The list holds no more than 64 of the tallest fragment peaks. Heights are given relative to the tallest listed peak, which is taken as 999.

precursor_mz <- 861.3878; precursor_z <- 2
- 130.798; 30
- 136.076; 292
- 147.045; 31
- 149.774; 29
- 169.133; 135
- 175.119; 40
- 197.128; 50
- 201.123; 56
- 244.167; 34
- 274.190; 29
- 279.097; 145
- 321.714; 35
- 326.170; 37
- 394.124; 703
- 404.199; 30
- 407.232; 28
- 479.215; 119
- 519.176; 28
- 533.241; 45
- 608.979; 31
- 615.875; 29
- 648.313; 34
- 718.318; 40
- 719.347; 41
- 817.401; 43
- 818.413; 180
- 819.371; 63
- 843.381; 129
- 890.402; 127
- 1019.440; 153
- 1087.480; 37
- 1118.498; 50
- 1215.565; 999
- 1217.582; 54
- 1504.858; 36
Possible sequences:
1. YDDIPVEATGQEC(+57.02)PK, probability 99%
Elemental formula: C73H112N18O28S
Theoretical neutral mass: 1720.7614 Da
Mass error: -0.2 ppm
Cleavages seen: 11 of 14
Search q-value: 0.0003
Neutral mass: 1720.761 Da
Residues whose order the peaks leave open: Y1-D2, G10-Q11, P14-K15
Fragment matches:
- 136.076: immonium Y
- 169.133: int PV-CO
- 197.128: int PV
- 244.167: y2
- 279.097: b2
- 326.170: int DIP
- 394.124: b3
- 404.199: y3
- 533.241: y4
- 718.318: y6
- 819.371: y7
- 890.402: y8
- 1019.440: y9
- 1118.498: y10
- 1215.565: y11

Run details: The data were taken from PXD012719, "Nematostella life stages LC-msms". Sample species: Nematostella vectensis. Protease used: trypsin. What were the spectra measured on? Q Exactive. Charge deconvolution was applied to those fragments whose charge was readable.